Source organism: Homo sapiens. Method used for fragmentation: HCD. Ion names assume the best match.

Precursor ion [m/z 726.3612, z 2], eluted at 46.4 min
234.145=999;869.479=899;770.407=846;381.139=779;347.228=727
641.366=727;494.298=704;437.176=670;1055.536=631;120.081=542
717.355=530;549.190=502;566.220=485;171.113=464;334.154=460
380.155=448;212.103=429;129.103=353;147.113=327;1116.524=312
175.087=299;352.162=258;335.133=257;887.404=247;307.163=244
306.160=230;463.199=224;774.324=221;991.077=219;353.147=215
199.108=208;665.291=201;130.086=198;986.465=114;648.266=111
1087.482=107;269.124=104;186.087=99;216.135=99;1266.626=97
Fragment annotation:
imm. F	120.08
y1-18	129.10
y1-17	130.09
y1	147.11
b2	186.09
PN internal	212.10
y2-18	216.14
y2	234.15
GPN internal	269.12
y3	347.23
b4-17	380.16
b5-17	437.18
y4	494.30
b6-17	566.22
y5	641.37
b7-17	665.29
precursor-18^2	717.36
y6	770.41
y7	869.48
y9	1055.54
b10-18	1087.48
y11	1266.63
Match: QGPNGEVEFFLSK, probability 99%
PTMs: none; Elemental formula: C66H98N16O21; Share of listed intensity explained: 66%; Cleavages seen: 9 of 12; From protein: Protocadherin-12 (PCDH12, Q9NPG4); Position in protein: 273-285; Organism: Homo sapiens; Neutral mass: 1450.708 Da; Order taken from the database: Q1-G2, P3-N4, G5-E6